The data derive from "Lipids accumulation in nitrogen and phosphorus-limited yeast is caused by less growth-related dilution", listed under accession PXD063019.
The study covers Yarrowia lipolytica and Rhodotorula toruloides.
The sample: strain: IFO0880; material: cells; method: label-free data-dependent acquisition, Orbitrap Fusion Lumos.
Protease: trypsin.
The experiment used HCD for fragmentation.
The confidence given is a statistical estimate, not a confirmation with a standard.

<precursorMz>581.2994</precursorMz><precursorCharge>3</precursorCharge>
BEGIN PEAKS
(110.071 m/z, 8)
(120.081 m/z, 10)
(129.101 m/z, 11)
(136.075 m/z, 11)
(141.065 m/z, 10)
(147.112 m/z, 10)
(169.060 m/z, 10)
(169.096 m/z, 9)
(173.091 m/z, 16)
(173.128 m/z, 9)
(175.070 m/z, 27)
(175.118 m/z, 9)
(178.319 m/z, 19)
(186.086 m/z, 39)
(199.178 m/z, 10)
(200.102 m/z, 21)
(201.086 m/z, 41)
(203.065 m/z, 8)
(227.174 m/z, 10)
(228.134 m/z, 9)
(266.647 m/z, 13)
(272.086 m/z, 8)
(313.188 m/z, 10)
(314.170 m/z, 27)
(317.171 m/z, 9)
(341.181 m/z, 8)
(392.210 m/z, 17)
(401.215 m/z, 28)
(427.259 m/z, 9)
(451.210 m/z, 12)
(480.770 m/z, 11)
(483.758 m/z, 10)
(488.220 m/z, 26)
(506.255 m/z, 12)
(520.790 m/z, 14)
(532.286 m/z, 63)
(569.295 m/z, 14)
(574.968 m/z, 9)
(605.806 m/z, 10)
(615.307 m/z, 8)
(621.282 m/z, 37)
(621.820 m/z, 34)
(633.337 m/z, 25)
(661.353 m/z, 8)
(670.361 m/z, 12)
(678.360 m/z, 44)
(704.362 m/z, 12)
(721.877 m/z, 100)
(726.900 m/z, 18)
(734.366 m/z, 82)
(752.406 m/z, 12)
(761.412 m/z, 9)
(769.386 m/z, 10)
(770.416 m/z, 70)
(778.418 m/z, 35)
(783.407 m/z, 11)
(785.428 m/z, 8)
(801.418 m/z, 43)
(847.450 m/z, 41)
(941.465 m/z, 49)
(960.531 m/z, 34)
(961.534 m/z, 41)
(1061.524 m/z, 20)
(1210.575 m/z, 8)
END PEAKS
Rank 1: DSSIRPPSTPATPYPR, confident
Mass error: -1.8 ppm
Intensity explained: 33%
Measured neutral mass: 1740.876 Da
Order taken from the database: D1-S2, R5-T9, P10-A11, P13-P15
Fragment ions:
mz,ion
770.416,y14++
532.286,y4
941.465,b9
801.418,y7
401.215,y7++
175.070,a2
633.337,y5
726.900,y13++
392.210,y7-H2O++
266.647,y4++
670.361,y12++
136.075,Imm-Y
783.407,y7-H2O
605.806,b12++
761.412,y14-H2O++
175.118,y1
317.171,y5++
203.065,b2
272.086,b3-H2O
661.353,y12-H2O++